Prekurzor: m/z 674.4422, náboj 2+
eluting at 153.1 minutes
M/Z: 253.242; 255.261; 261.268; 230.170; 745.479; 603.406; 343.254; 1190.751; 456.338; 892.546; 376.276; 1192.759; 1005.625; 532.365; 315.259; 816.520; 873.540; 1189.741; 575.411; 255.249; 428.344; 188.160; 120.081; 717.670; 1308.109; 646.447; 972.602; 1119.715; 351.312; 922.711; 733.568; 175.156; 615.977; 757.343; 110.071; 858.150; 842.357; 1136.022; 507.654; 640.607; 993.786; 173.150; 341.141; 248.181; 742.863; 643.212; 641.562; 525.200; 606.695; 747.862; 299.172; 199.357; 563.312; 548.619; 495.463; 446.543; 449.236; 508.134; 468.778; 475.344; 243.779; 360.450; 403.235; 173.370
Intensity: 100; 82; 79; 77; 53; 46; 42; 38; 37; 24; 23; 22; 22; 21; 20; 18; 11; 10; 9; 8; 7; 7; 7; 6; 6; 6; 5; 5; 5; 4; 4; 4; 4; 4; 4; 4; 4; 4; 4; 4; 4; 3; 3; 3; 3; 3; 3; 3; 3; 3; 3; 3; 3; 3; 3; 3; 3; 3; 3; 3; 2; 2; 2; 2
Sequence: (tmt)-LLFAAAGVK(tmt)
How sure: 99%
Mods: a TMT 6/10/11-plex tag on the N-terminus and a TMT 6/10/11-plex tag on K9
Elemental formula: C59[13C]8H112N12[15N]2O14
Theoretical neutral mass: 1346.8692 Da
Mass error: +0.5 ppm
Bonds covered: 7 of 8
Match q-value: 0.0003
Order not shown by the fragments: none
Annotated peaks: 230.170: whole tag; 745.479: b_5; 603.406: b_3; 343.254: b_1; 456.338: b_2; 892.546: y_7; 376.276: y_1; 1005.625: y_8; 532.365: y_3; 315.259: a_1; 816.520: b_6; 873.540: b_7; 575.411: a_3; 428.344: a_2; 120.081: Imm-F; 972.602: b_8; 299.172: AAGV internal; 475.344: y_2; 403.235: LFAA internal

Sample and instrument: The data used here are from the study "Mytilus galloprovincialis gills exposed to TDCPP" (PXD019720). The sample was prepared from Mytilus galloprovincialis. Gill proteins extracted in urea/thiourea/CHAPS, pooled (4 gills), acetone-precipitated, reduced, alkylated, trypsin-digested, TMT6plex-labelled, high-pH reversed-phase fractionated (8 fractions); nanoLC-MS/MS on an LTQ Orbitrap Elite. Recorded for this sample: run type: fraction series; material: gills; mixed conditions: control, solvent control (acetone) and TDCPP 10 µg/L at 7 and 28 days; extract: high pH reversed-phase peptide fraction; fraction: fraction 8. Protease for the digest: trypsin. Data acquired on LTQ Orbitrap Elite.